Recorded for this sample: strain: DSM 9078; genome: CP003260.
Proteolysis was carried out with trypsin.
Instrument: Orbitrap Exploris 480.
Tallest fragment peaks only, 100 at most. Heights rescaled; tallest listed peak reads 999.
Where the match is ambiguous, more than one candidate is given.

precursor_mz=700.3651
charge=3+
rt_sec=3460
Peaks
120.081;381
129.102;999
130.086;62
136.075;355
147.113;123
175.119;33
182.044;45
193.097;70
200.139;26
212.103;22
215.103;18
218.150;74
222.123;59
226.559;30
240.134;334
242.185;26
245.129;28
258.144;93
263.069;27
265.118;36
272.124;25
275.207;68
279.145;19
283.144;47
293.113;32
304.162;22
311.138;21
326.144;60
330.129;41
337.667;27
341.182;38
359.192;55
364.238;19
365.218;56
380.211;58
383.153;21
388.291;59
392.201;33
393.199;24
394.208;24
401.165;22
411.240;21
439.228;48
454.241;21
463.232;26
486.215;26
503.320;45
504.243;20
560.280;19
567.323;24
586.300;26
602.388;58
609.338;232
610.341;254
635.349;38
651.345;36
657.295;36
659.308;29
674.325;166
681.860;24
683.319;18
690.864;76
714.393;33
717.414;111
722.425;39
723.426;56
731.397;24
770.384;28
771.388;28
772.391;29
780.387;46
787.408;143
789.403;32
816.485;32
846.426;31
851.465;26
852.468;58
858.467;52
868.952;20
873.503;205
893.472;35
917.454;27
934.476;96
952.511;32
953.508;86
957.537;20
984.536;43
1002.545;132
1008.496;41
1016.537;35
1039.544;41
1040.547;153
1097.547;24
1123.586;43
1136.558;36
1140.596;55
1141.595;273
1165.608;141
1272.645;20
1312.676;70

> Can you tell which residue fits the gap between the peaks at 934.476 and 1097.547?
It works out to 163.071, which fits tyrosine (Y) (residue mass 163.063).

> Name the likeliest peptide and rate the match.
GYKPNNIFYEGVDVDIKK - very high, 99%

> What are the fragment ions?
y1-H2O: 129.102
imm F: 120.081
imm Y: 136.075
y8: 873.503
b6: 674.325
b7: 787.408
y10: 1165.608
y9: 1002.545
y1: 147.113
y6: 717.414
b8: 934.476
a2: 193.097
y11: 1312.676
y2: 275.207
y1-NH3: 130.086
internal PNN: 326.144
y3: 388.291
y5: 602.388
internal PNNI: 439.228
y4: 503.320
y9-H2O: 984.536
internal DVD: 330.129
b6-NH3: 657.295
y7: 816.485
b7-NH3: 770.384
b6^2: 337.667
b8-NH3: 917.454
internal PNNIF: 586.300
internal GVD: 272.124
b9: 1097.547
b7^2: 394.208
internal EGVD: 401.165
internal KPNN: 454.241
b5: 560.280

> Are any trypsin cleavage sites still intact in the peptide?
1 found, after K17.

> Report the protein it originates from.
Transcriptional regulator (Ferpe_2047, H9UF01), residues 305 to 322.

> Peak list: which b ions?
b5, b6, b7, b8 and b9.